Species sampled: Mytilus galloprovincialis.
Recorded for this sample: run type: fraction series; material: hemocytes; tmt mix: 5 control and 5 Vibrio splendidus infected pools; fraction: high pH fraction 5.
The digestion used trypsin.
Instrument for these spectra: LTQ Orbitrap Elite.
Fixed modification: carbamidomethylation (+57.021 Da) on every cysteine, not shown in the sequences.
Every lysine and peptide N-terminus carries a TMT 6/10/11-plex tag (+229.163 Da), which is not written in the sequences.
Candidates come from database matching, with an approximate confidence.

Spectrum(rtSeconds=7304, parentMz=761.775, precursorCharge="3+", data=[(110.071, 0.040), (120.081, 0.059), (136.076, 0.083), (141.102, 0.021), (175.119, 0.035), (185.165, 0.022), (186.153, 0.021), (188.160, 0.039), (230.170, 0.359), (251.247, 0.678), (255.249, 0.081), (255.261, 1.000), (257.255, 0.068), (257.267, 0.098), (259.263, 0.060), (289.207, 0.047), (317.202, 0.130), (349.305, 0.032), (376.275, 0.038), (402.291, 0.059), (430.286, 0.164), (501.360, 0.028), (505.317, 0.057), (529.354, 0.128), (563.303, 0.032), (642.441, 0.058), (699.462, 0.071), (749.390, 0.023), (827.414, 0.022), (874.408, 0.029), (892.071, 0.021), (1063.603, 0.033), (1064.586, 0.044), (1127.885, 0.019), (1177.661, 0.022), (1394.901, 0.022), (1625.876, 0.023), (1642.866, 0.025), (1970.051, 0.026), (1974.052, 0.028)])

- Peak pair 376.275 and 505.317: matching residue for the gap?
  The gap comes to 129.042. The residue that fits is glutamate (E), residue mass 129.043.

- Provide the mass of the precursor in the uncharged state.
  Subtract 1.00728 from the m/z and multiply the result by 3: 2282.303 Da.

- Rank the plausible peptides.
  {"SIVLGYSDLKEDEK": "firm, 99%"}

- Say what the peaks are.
  whole tag = 230.170; b2+ = 430.286; b1+ = 317.202; b3+ = 529.354; immonium Y = 136.076; b5+ = 699.462; a2+ = 402.291; b4+ = 642.441; y2+ = 505.317; a1+ = 289.207; b8+ = 1064.586; y1+ = 376.275; a3+ = 501.360; y4+ = 749.390; b9+ = 1177.661

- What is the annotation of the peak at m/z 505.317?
  m/z 505.317 is y2+: the last 2 residues (EK), charge 1+.

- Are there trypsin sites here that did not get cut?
  missed=1; after K10.

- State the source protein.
  PARP-type domain-containing protein (MGAL_10B084903, A0A8B6FDX7), residues 88 to 101.

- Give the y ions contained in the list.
  y1, y2 and y4.